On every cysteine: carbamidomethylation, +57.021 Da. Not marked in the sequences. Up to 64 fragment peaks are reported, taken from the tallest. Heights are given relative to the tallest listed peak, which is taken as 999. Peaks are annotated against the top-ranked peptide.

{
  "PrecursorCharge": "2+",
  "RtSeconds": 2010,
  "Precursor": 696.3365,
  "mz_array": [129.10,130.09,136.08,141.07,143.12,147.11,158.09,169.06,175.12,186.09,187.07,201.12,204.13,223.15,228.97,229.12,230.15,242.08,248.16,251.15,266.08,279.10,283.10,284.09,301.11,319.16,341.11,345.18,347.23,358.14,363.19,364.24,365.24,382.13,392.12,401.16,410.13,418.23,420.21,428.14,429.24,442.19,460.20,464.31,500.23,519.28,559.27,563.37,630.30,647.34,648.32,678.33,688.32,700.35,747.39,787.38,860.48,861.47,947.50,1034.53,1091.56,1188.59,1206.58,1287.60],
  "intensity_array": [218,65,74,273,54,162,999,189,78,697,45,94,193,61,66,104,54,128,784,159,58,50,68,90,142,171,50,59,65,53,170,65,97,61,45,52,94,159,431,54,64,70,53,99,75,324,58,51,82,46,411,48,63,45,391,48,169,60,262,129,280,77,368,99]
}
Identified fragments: 147.11 = y1; 248.16 = y2; 363.19 = y3; 420.21 = y4; 519.28 = y5; 648.32 = y6; 747.39 = y7; 860.48 = y8; 947.50 = y9; 1034.53 = y10; 1091.56 = y11; 1206.58 = y12; 186.09 = b2; 301.11 = b3; 358.14 = b4; 129.10 = y1-H2O; 130.09 = y1-NH3; 230.15 = y2-H2O; 345.18 = y3-H2O; 630.30 = y6-H2O; 169.06 = b2-NH3; 283.10 = b3-H2O; 284.09 = b3-NH3; 341.11 = b4-NH3; 428.14 = b5-NH3; 158.09 = a2; 187.07 = AD internal; 201.12 = SL internal; 229.12 = VE internal; 401.16 = EVGN[Deamidated] internal; 429.24 = SLVE internal
Match: NADGSSLVEVGN[Deamidated]TK
How sure: 99%
PTMs: deamidation on N12
Chemical formula: C56H94N16O25
Theoretical neutral mass: 1390.6576 Da
Error: +0.6 ppm
Intensity explained: 71%
Bond coverage: 12 of 13
Neutral mass: 1390.658 Da

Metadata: Digestion: trypsin. Recorded with HCD fragmentation (instrument: Orbitrap Exploris 480).